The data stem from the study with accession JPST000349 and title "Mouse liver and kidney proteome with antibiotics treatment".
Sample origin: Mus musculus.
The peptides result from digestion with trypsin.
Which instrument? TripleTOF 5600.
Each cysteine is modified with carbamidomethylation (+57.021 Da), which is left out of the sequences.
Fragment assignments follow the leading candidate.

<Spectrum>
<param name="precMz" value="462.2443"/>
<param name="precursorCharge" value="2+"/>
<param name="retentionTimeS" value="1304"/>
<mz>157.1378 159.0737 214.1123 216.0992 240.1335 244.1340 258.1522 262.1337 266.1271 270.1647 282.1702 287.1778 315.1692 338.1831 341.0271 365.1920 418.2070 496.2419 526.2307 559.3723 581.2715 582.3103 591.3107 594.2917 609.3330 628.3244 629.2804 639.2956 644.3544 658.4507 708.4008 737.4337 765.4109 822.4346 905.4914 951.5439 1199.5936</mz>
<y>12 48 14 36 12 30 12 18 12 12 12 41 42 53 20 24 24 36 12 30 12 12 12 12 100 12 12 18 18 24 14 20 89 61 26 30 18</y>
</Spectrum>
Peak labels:
y4: 496.2419
y5 +L: 609.3330
y6 +V: 708.4008
y7 +G: 765.4109
y8 +G: 822.4346
b2 +TG: 159.0737
b3 +G: 216.0992
b4 +V: 315.1692
b6 +LY: 591.3107
y2-H2O: 244.1340
Peptide: TGGVLYADK (almost certain, 99%)
Modified residues: none
Theoretical neutral mass: 922.4760 Da
Error: -2.1 ppm
Intensity explained: 47%
Cleavages seen: 6 of 8
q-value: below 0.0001
Protein match: Peroxisomal sarcosine oxidase (Pipox, Q9D826)
Residues whose order the peaks leave open: A7-K9